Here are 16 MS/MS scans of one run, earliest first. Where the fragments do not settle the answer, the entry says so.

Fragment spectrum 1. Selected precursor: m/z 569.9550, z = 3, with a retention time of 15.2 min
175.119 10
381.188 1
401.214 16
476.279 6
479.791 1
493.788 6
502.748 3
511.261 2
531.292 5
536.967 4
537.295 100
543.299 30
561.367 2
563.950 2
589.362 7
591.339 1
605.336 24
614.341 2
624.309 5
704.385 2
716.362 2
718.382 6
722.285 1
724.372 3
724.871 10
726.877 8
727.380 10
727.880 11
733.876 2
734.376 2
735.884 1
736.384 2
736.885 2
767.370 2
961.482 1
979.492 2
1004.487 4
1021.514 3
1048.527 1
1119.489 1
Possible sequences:
#1 (tmtpro)-NGLPGSRPGS(ph)PER	0.90
Ions assigned:
175.119 10 y1
381.188 1 ?
401.214 16 y3
476.279 6 b2
479.791 1 ?
493.788 6 b7(2+)
502.748 3 ?
511.261 2 y10-H3PO4(2+)
531.292 5 ?
536.967 4 ?
537.295 100 precursor-H3PO4(3+)
543.299 30 ?
561.367 2 a3
563.950 2 precursor-H2O(3+)
589.362 7 b3
591.339 1 ?
605.336 24 b10-H3PO4(2+)
614.341 2 ?
624.309 5 y6-H3PO4
704.385 2 ?
716.362 2 ?
718.382 6 b12-H3PO4(2+)
722.285 1 y6
724.372 3 ?
724.871 10 ?
726.877 8 ?
727.380 10 ?
727.880 11 ?
733.876 2 ?
734.376 2 ?
735.884 1 ?
736.384 2 ?
736.885 2 ?
767.370 2 b12(2+)
961.482 1 ?
979.492 2 ?
1004.487 4 ?
1021.514 3 y10-H3PO4
1048.527 1 ?
1119.489 1 y10

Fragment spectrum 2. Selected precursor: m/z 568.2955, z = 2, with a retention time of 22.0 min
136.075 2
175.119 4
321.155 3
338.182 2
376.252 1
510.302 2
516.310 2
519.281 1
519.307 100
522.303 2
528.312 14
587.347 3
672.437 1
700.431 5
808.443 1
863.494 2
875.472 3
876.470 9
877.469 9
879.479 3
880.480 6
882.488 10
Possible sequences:
#1 (tmtpro)-AAS(ph)AIYR	0.99
Ions assigned:
136.075 2 imm. Y
175.119 4 y1
321.155 3 y2-NH3
338.182 2 y2
376.252 1 b1
510.302 2 ?
516.310 2 b3-H3PO4
519.281 1 ?
519.307 100 precursor-H3PO4(2+)
522.303 2 y4
528.312 14 ?
587.347 3 b4-H3PO4
672.437 1 ?
700.431 5 b5-H3PO4
808.443 1 ?
863.494 2 b6-H3PO4
875.472 3 ?
876.470 9 ?
877.469 9 ?
879.479 3 ?
880.480 6 ?
882.488 10 ?

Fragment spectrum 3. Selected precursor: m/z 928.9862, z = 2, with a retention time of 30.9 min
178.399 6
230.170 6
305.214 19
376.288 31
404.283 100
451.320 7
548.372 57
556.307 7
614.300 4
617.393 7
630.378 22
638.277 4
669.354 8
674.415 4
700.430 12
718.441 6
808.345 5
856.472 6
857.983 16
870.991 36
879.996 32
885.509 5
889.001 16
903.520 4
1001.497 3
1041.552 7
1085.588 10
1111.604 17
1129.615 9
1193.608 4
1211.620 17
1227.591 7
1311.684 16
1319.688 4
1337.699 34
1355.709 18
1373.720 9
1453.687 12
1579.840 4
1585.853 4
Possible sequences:
#1 (tmtpro)-VPEPEGQTS(ph)PK(tmtpro)	0.98
Ions assigned:
178.399 6 ?
230.170 6 ?
305.214 19 whole tag
376.288 31 a1
404.283 100 b1
451.320 7 y1
548.372 57 y2
556.307 7 ?
614.300 4 y8(2+)
617.393 7 y3-H3PO4
630.378 22 b3
638.277 4 internal PEPEGQ
669.354 8 ?
674.415 4 ?
700.430 12 ?
718.441 6 y4-H3PO4
808.345 5 ?
856.472 6 b5
857.983 16 ?
870.991 36 ?
879.996 32 precursor-H3PO4(2+)
885.509 5 ?
889.001 16 ?
903.520 4 y6-H3PO4
1001.497 3 y6
1041.552 7 b7
1085.588 10 ?
1111.604 17 ?
1129.615 9 y8-H3PO4
1193.608 4 ?
1211.620 17 b9-H3PO4
1227.591 7 y8
1311.684 16 ?
1319.688 4 ?
1337.699 34 ?
1355.709 18 y10-H3PO4
1373.720 9 ?
1453.687 12 y10
1579.840 4 ?
1585.853 4 ?

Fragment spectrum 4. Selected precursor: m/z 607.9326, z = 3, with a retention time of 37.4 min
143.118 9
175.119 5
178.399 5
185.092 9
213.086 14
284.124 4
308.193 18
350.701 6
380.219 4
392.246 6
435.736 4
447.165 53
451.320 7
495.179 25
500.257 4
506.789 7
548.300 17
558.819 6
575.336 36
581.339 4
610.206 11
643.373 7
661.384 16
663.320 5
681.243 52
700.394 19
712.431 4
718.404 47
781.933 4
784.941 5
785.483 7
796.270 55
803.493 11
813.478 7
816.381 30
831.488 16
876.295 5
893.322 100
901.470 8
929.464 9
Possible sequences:
#1 (tmtpro)-SSS(ph)LGIPDADC(cam)C(cam)R	0.50
#2 (tmtpro)-SS(ph)SLGIPDADC(cam)C(cam)R	0.50
Localization is not certain.
Ions assigned for the first candidate:
143.118 9 ?
175.119 5 y1
178.399 5 ?
185.092 9 internal PD-CO
213.086 14 internal PD
284.124 4 internal PDA
308.193 18 ?
350.701 6 ?
380.219 4 ?
392.246 6 b1
435.736 4 ?
447.165 53 y7(2+)
451.320 7 ?
495.179 25 y3
500.257 4 ?
506.789 7 ?
548.300 17 b3-H3PO4
558.819 6 ?
575.336 36 ?
581.339 4 ?
610.206 11 y4
643.373 7 ?
661.384 16 b4-H3PO4
663.320 5 ?
681.243 52 y5
700.394 19 ?
712.431 4 ?
718.404 47 b5-H3PO4
781.933 4 ?
784.941 5 ?
785.483 7 ?
796.270 55 y6
803.493 11 ?
813.478 7 ?
816.381 30 b5
831.488 16 b6-H3PO4
876.295 5 y7-NH3
893.322 100 y7
901.470 8 a6
929.464 9 b6

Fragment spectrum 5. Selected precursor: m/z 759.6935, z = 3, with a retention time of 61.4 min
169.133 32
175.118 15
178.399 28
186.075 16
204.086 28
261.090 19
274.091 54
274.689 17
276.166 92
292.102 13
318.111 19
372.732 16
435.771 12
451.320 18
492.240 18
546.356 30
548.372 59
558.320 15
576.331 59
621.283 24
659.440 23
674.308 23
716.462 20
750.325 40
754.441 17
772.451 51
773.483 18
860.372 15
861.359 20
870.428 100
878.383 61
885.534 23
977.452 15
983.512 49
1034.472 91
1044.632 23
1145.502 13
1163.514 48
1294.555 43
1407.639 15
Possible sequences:
#1 (tmtpro)-TS(ph)TPVIMEGVQEETDTR	0.45
#2 (tmtpro)-TST(ph)PVIMEGVQEETDTR	0.45
#3 (tmtpro)-T(ph)STPVIMEGVQEETDTR	0.05
Localization is not certain.
Ions assigned for the first candidate:
169.133 32 ?
175.118 15 y1
178.399 28 ?
186.075 16 ?
204.086 28 ?
261.090 19 internal ME
274.091 54 ?
274.689 17 ?
276.166 92 y2
292.102 13 ?
318.111 19 internal MEG
372.732 16 ?
435.771 12 ?
451.320 18 ?
492.240 18 y4
546.356 30 ?
548.372 59 ?
558.320 15 ?
576.331 59 b3-H3PO4
621.283 24 y5
659.440 23 ?
674.308 23 b3
716.462 20 ?
750.325 40 y6
754.441 17 ?
772.451 51 b5-H3PO4
773.483 18 ?
860.372 15 y7-H2O
861.359 20 y7-NH3
870.428 100 b5
878.383 61 y7
885.534 23 b6-H3PO4
977.452 15 y8
983.512 49 b6
1034.472 91 y9
1044.632 23 ?
1145.502 13 y10-H2O
1163.514 48 y10
1294.555 43 y11
1407.639 15 y12

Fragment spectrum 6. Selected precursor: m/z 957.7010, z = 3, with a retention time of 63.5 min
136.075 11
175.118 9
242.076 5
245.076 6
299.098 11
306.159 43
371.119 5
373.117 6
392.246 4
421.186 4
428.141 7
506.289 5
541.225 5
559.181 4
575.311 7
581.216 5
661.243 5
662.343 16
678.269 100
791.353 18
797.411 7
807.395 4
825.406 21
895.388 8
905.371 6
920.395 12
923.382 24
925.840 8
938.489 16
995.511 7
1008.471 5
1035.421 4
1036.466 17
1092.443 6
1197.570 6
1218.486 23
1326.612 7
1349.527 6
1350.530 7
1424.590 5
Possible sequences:
#1 (tmtpro)-SNS(ph)SYLGSDEMGS(ph)GDELPC(cam)DMR	0.90
#2 (tmtpro)-SNSS(ph)YLGSDEMGS(ph)GDELPC(cam)DMR	0.05
Localization is not certain.
Ions assigned for the first candidate:
136.075 11 imm. Y
175.118 9 y1
242.076 5 ?
245.076 6 internal DE
299.098 11 ?
306.159 43 y2
371.119 5 ?
373.117 6 internal PC(cam)D
392.246 4 b1
421.186 4 y3
428.141 7 ?
506.289 5 b2
541.225 5 ?
559.181 4 ?
575.311 7 b3-H3PO4
581.216 5 y4
661.243 5 y5-NH3
662.343 16 b4-H3PO4
678.269 100 y5
791.353 18 y6
797.411 7 ?
807.395 4 ?
825.406 21 b5-H3PO4
895.388 8 a5
905.371 6 b5-H2O
920.395 12 y7
923.382 24 b5
925.840 8 ?
938.489 16 b6-H3PO4
995.511 7 b7-H3PO4
1008.471 5 a6
1035.421 4 y8
1036.466 17 b6
1092.443 6 y9
1197.570 6 b9-H3PO4
1218.486 23 y11-H3PO4
1326.612 7 b10-H3PO4
1349.527 6 y12-H3PO4
1350.530 7 y12-H3PO4 iso1
1424.590 5 b10

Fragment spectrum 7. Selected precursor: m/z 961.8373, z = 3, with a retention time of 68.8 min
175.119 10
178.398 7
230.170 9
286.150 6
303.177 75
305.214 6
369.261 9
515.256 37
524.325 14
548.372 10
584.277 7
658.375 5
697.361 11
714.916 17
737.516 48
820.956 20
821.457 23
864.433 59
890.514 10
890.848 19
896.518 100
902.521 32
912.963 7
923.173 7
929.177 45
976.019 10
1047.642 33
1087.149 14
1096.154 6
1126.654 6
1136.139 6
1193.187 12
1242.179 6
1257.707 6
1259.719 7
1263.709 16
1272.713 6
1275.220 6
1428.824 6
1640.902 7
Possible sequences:
#1 (tmtpro)-K(tmtpro)PSGS(ph)PDLWK(tmtpro)LS(ph)PDQR	0.95
#2 (tmtpro)-K(tmtpro)PS(ph)GSPDLWK(tmtpro)LS(ph)PDQR	0.05
Localization is not certain.
Ions assigned for the first candidate:
175.119 10 y1
178.398 7 ?
230.170 9 ?
286.150 6 y2-NH3
303.177 75 y2
305.214 6 whole tag
369.261 9 b1(2+)
515.256 37 y4
524.325 14 b5-H3PO4(2+)
548.372 10 ?
584.277 7 y5-H3PO4
658.375 5 y8-H3PO4(2+)
697.361 11 y6-H3PO4
714.916 17 y9-H3PO4(2+)
737.516 48 b1
820.956 20 y11-H3PO4(2+)
821.457 23 y11-H3PO4(2+) iso1
864.433 59 ?
890.514 10 ?
890.848 19 ?
896.518 100 ?
902.521 32 ?
912.963 7 ?
923.173 7 ?
929.177 45 precursor-H3PO4(3+)
976.019 10 ?
1047.642 33 b5-H3PO4
1087.149 14 ?
1096.154 6 ?
1126.654 6 ?
1136.139 6 b12-H3PO4(2+)
1193.187 12 ?
1242.179 6 b14-H3PO4(2+)
1257.707 6 ?
1259.719 7 b7-H3PO4
1263.709 16 ?
1272.713 6 ?
1275.220 6 ?
1428.824 6 y9-H3PO4
1640.902 7 y11-H3PO4

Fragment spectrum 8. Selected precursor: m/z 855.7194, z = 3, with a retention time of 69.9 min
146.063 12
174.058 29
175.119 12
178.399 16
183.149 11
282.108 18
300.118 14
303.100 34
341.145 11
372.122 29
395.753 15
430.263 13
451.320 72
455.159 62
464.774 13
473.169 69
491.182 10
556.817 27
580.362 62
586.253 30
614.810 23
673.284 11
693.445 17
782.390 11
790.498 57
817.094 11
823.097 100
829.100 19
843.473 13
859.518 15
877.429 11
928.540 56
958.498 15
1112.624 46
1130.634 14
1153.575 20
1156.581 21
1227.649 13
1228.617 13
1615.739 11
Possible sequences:
#1 (ac)-MESTLSASNMQDPSSS(ph)PLEK(tmtpro)	0.90
Ions assigned:
146.063 12 a1
174.058 29 b1
175.119 12 ?
178.399 16 ?
183.149 11 ?
282.108 18 internal DPS-H2O
300.118 14 internal DPS
303.100 34 b2
341.145 11 internal QDP
372.122 29 b3-H2O
395.753 15 y4(2+)
430.263 13 y5-H3PO4(2+)
451.320 72 y1
455.159 62 ?
464.774 13 ?
473.169 69 b4-H2O
491.182 10 b4
556.817 27 ?
580.362 62 y2
586.253 30 b5-H2O
614.810 23 y8(2+)
673.284 11 b6-H2O
693.445 17 y3
782.390 11 ?
790.498 57 y4
817.094 11 ?
823.097 100 ?
829.100 19 ?
843.473 13 ?
859.518 15 y5-H3PO4
877.429 11 ?
928.540 56 ?
958.498 15 ?
1112.624 46 ?
1130.634 14 y8-H3PO4
1153.575 20 ?
1156.581 21 ?
1227.649 13 ?
1228.617 13 y8
1615.739 11 ?

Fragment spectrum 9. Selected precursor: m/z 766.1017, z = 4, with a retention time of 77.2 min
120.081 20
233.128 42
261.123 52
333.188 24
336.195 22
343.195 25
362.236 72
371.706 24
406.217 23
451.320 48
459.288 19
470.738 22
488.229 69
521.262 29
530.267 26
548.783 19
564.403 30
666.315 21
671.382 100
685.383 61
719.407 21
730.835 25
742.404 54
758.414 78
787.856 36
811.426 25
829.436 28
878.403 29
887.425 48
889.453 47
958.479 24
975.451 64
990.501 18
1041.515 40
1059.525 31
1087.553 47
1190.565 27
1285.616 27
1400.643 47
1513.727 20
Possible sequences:
#1 (tmtpro)-GPPEGSETMPYIDES(ph)PTMSPQLSAR	0.99
Ions assigned:
120.081 20 ?
233.128 42 internal PY-CO
261.123 52 internal PY
333.188 24 y3
336.195 22 y6(2+)
343.195 25 ?
362.236 72 b1
371.706 24 ?
406.217 23 ?
451.320 48 ?
459.288 19 b2
470.738 22 ?
488.229 69 ?
521.262 29 ?
530.267 26 ?
548.783 19 ?
564.403 30 ?
666.315 21 ?
671.382 100 y6
685.383 61 b4
719.407 21 ?
730.835 25 ?
742.404 54 b5
758.414 78 y7
787.856 36 ?
811.426 25 b6-H2O
829.436 28 b6
878.403 29 ?
887.425 48 y16-H3PO4(2+)
889.453 47 y8
958.479 24 b7
975.451 64 ?
990.501 18 y9
1041.515 40 b8-H2O
1059.525 31 b8
1087.553 47 y10
1190.565 27 b9
1285.616 27 y12-H3PO4
1400.643 47 y13-H3PO4
1513.727 20 y14-H3PO4

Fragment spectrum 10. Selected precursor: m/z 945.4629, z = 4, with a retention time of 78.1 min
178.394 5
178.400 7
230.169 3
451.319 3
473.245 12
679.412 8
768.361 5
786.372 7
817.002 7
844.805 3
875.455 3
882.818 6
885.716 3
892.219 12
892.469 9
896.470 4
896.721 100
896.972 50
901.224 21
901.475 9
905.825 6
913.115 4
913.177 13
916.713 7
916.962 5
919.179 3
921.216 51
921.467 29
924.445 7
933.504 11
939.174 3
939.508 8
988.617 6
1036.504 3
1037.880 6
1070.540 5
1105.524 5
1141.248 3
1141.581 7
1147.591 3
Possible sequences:
#1 (tmtpro)-EAAT(ph)LEVERPLPMEVEK(tmtpro)NST(ph)PSEPGSGR	0.30
#2 (tmtpro)-EAAT(ph)LEVERPLPMEVEK(tmtpro)NS(ph)TPSEPGSGR	0.15
#3 (tmtpro)-EAATLEVERPLPMEVEK(tmtpro)NS(ph)T(ph)PSEPGSGR	0.10
Localization is not certain.
Ions assigned for the first candidate:
178.394 5 ?
178.400 7 ?
230.169 3 ?
451.319 3 ?
473.245 12 y5
679.412 8 ?
768.361 5 y8-H2O
786.372 7 y8
817.002 7 ?
844.805 3 ?
875.455 3 ?
882.818 6 ?
885.716 3 ?
892.219 12 ?
892.469 9 ?
896.470 4 ?
896.721 100 ?
896.972 50 ?
901.224 21 ?
901.475 9 ?
905.825 6 ?
913.115 4 ?
913.177 13 ?
916.713 7 ?
916.962 5 ?
919.179 3 ?
921.216 51 ?
921.467 29 ?
924.445 7 ?
933.504 11 ?
939.174 3 ?
939.508 8 ?
988.617 6 ?
1036.504 3 ?
1037.880 6 ?
1070.540 5 ?
1105.524 5 ?
1141.248 3 ?
1141.581 7 ?
1147.591 3 ?

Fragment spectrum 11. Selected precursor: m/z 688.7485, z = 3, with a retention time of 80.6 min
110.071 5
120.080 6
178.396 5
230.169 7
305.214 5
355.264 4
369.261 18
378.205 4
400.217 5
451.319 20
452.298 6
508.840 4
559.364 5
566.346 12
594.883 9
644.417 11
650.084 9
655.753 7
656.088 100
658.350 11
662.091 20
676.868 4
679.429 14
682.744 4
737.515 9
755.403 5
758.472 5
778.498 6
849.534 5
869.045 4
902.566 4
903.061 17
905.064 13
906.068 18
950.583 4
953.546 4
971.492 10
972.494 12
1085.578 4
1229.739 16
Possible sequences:
#1 (tmtpro)-K(tmtpro)PS(ph)LTAVIDK(tmtpro)	0.99
Ions assigned:
110.071 5 ?
120.080 6 ?
178.396 5 ?
230.169 7 ?
305.214 5 whole tag
355.264 4 ?
369.261 18 b1(2+)
378.205 4 ?
400.217 5 ?
451.319 20 y1
452.298 6 b3-H3PO4(2+)
508.840 4 b4-H3PO4(2+)
559.364 5 b5-H3PO4(2+)
566.346 12 y2
594.883 9 b6-H3PO4(2+)
644.417 11 b7-H3PO4(2+)
650.084 9 ?
655.753 7 ?
656.088 100 precursor-H3PO4(3+)
658.350 11 ?
662.091 20 ?
676.868 4 ?
679.429 14 y3
682.744 4 precursor-H2O(3+)
737.515 9 b1
755.403 5 ?
758.472 5 b9-H3PO4(2+)
778.498 6 y4
849.534 5 y5
869.045 4 ?
902.566 4 ?
903.061 17 ?
905.064 13 ?
906.068 18 ?
950.583 4 y6
953.546 4 ?
971.492 10 ?
972.494 12 ?
1085.578 4 ?
1229.739 16 y9-H3PO4

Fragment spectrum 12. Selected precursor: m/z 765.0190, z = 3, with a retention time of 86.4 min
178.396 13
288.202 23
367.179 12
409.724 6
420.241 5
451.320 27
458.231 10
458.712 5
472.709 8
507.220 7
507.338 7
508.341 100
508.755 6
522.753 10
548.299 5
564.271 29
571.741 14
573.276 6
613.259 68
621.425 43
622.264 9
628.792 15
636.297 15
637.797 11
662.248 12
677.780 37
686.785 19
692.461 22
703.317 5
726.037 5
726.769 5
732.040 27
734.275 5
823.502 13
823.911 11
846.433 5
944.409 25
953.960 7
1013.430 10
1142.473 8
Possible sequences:
#1 (tmtpro)-DM(ox)S(ph)PLS(ph)ETEMALGK(tmtpro)	0.99
Ions assigned:
178.396 13 ?
288.202 23 ?
367.179 12 ?
409.724 6 ?
420.241 5 b1
451.320 27 y1
458.231 10 ?
458.712 5 ?
472.709 8 ?
507.220 7 ?
507.338 7 ?
508.341 100 y2
508.755 6 ?
522.753 10 ?
548.299 5 ?
564.271 29 ?
571.741 14 ?
573.276 6 ?
613.259 68 ?
621.425 43 y3
622.264 9 ?
628.792 15 ?
636.297 15 b3-H3PO4
637.797 11 ?
662.248 12 ?
677.780 37 ?
686.785 19 ?
692.461 22 y4
703.317 5 ?
726.037 5 ?
726.769 5 ?
732.040 27 ?
734.275 5 b3
823.502 13 y5
823.911 11 ?
846.433 5 b5-H3PO4
944.409 25 b5
953.960 7 ?
1013.430 10 b6-H3PO4
1142.473 8 b7-H3PO4

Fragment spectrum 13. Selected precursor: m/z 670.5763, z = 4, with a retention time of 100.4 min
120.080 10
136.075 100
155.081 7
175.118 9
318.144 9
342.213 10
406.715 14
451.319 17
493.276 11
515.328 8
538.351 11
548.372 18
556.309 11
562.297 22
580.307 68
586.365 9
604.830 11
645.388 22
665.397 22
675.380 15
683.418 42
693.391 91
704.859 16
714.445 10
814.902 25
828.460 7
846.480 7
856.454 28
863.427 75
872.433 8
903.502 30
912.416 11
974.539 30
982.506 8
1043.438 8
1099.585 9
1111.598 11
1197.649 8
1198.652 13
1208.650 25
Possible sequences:
#1 (tmtpro)-GMSIYPGYMS(ph)PHAGYPAGGLLR	0.99
Ions assigned:
120.080 10 ?
136.075 100 imm. Y
155.081 7 internal PG
175.118 9 y1
318.144 9 internal YPG
342.213 10 y7(2+)
406.715 14 ?
451.319 17 ?
493.276 11 b2
515.328 8 y5
538.351 11 ?
548.372 18 ?
556.309 11 ?
562.297 22 b3-H2O
580.307 68 b3
586.365 9 y6
604.830 11 y12(2+)
645.388 22 ?
665.397 22 a4
675.380 15 b4-H2O
683.418 42 y7
693.391 91 b4
704.859 16 y14-H3PO4(2+)
714.445 10 ?
814.902 25 y16-H3PO4(2+)
828.460 7 a5
846.480 7 y8
856.454 28 b5
863.427 75 y17-H3PO4(2+)
872.433 8 ?
903.502 30 y9
912.416 11 y17(2+)
974.539 30 y10
982.506 8 ?
1043.438 8 ?
1099.585 9 ?
1111.598 11 y11
1197.649 8 ?
1198.652 13 ?
1208.650 25 y12

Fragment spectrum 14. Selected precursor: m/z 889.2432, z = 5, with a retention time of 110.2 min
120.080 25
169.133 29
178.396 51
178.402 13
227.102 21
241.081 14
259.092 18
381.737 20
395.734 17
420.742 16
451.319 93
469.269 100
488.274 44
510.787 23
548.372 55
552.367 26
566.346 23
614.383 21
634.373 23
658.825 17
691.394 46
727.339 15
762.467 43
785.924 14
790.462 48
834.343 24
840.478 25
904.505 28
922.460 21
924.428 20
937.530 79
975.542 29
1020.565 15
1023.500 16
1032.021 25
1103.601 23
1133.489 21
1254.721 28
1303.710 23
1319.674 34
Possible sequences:
#1 (tmtpro)-DLTGVNAQSEPVASGWELASVNPEPVSSPTT(ph)PPEYK(tmtpro)	0.90
Ions assigned:
120.080 25 ?
169.133 29 ?
178.396 51 ?
178.402 13 ?
227.102 21 internal EP
241.081 14 ?
259.092 18 ?
381.737 20 ?
395.734 17 ?
420.742 16 y4(2+)
451.319 93 y1
469.269 100 y5(2+)
488.274 44 ?
510.787 23 y6-H3PO4(2+)
548.372 55 ?
552.367 26 ?
566.346 23 ?
614.383 21 y2
634.373 23 b3
658.825 17 y8(2+)
691.394 46 b4
727.339 15 ?
762.467 43 a5
785.924 14 ?
790.462 48 b5
834.343 24 ?
840.478 25 y4
904.505 28 b6
922.460 21 ?
924.428 20 ?
937.530 79 y5
975.542 29 b7
1020.565 15 y6-H3PO4
1023.500 16 ?
1032.021 25 ?
1103.601 23 b8
1133.489 21 ?
1254.721 28 ?
1303.710 23 ?
1319.674 34 b10

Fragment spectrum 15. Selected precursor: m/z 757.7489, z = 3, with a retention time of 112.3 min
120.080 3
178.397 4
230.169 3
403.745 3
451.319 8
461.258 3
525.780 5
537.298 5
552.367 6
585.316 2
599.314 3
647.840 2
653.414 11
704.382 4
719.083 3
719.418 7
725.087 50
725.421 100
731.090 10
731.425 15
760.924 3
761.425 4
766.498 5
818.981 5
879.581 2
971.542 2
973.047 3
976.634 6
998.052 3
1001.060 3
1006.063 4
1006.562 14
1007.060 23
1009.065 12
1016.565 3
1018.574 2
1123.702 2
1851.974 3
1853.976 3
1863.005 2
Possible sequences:
#1 (tmtpro)-YS(ph)LRDEFPLLTTK(tmtpro)	0.99
Ions assigned:
120.080 3 imm. F
178.397 4 ?
230.169 3 ?
403.745 3 b4-H3PO4(2+)
451.319 8 y1
461.258 3 b5-H3PO4(2+)
525.780 5 b6-H3PO4(2+)
537.298 5 b2-H3PO4
552.367 6 y2
585.316 2 ?
599.314 3 b7-H3PO4(2+)
647.840 2 b8-H3PO4(2+)
653.414 11 y3
704.382 4 b9-H3PO4(2+)
719.083 3 ?
719.418 7 ?
725.087 50 precursor-H3PO4(3+)
725.421 100 precursor-H3PO4(3+) iso1
731.090 10 ?
731.425 15 ?
760.924 3 b10-H3PO4(2+)
761.425 4 b10-H3PO4(2+) iso1
766.498 5 y4
818.981 5 y11(2+)
879.581 2 y5
971.542 2 ?
973.047 3 ?
976.634 6 y6
998.052 3 ?
1001.060 3 ?
1006.063 4 ?
1006.562 14 ?
1007.060 23 ?
1009.065 12 ?
1016.565 3 ?
1018.574 2 ?
1123.702 2 y7
1851.974 3 ?
1853.976 3 ?
1863.005 2 ?

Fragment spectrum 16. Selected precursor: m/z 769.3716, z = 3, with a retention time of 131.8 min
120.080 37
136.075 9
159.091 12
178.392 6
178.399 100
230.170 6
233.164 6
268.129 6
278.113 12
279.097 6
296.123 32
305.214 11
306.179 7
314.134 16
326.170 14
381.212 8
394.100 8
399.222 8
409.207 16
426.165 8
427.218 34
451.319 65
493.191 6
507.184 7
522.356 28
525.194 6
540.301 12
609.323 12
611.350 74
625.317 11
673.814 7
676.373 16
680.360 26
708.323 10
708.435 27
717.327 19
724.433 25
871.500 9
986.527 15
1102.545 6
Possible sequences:
#1 (ac)-S(ph)TTLLSAFYDVDFLC(cam)K(tmtpro)	0.45
#2 (ac)-ST(ph)TLLSAFYDVDFLC(cam)K(tmtpro)	0.40
#3 (ac)-STT(ph)LLSAFYDVDFLC(cam)K(tmtpro)	0.15
Localization is not certain.
Ions assigned for the first candidate:
120.080 37 imm. F
136.075 9 imm. Y
159.091 12 ?
178.392 6 ?
178.399 100 ?
230.170 6 ?
233.164 6 ?
268.129 6 ?
278.113 12 ?
279.097 6 internal YD
296.123 32 ?
305.214 11 whole tag
306.179 7 y2(2+)
314.134 16 b3-H3PO4
326.170 14 ?
381.212 8 ?
394.100 8 b3-H2O
399.222 8 ?
409.207 16 ?
426.165 8 internal FYD
427.218 34 b4-H3PO4
451.319 65 y1
493.191 6 internal YDVD
507.184 7 b4-H2O
522.356 28 ?
525.194 6 b4
540.301 12 b5-H3PO4
609.323 12 ?
611.350 74 y2
625.317 11 ?
673.814 7 ?
676.373 16 ?
680.360 26 ?
708.323 10 ?
708.435 27 ?
717.327 19 ?
724.433 25 y3
871.500 9 y4
986.527 15 y5
1102.545 6 ?

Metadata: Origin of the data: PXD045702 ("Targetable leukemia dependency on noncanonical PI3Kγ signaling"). Species of origin: Homo sapiens. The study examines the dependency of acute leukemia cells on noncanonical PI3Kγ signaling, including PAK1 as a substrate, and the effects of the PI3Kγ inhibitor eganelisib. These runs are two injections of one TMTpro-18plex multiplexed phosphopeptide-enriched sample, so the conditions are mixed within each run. Sample details: extract: phosphopeptide enrichment (Fe-NTA). The digesting enzyme was trypsin. Fragmentation was carried out by HCD, with Orbitrap Fusion Lumos as the instrument.